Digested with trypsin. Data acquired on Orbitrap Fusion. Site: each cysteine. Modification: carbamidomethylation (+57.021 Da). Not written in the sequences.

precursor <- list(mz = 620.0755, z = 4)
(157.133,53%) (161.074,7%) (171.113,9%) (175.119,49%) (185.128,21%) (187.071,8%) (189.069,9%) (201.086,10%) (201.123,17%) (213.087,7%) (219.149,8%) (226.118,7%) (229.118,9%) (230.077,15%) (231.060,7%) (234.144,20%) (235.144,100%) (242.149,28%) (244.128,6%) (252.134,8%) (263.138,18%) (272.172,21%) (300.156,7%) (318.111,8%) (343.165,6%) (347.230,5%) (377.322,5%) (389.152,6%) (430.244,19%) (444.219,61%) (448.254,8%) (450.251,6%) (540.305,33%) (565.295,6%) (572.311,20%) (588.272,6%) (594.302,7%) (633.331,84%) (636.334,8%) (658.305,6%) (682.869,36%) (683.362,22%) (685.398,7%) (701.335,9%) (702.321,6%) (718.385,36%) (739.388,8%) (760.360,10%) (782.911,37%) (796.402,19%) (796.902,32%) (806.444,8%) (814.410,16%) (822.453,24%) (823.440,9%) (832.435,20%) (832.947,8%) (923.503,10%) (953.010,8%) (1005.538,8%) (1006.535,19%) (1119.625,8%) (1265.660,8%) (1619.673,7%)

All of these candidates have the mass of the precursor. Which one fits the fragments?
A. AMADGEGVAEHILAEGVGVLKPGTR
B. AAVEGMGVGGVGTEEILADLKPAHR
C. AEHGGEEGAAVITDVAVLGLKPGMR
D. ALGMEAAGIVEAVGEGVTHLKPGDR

Result: D, ALGMEAAGIVEAVGEGVTHLKPGDR. Series b and y, matched ions: 4 for A, 2 for B, 2 for C and 18 for D.

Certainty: 0.99
Fragment assignments: 157.133 = a2; 161.074 = internal GM-CO; 171.113 = internal LG; 175.119 = y1; 185.128 = b2; 187.071 = internal GE; 189.069 = internal GM; 201.086 = internal EA; 201.123 = internal VT; 229.118 = internal VE; 242.149 = b3; 300.156 = internal VEA; 318.111 = internal GME; 444.219 = y4; 540.305 = y10++; 572.311 = y5; 633.331 = y12++; 682.869 = y13++; 685.398 = y6; 701.335 = b8; 718.385 = y14++; 782.911 = y15++; 796.402 = b9-H2O; 814.410 = b9; 822.453 = y7; 823.440 = y16-H2O++; 832.435 = y16++; 923.503 = y8; 953.010 = y19++; 1005.538 = y9-NH3; 1265.660 = y12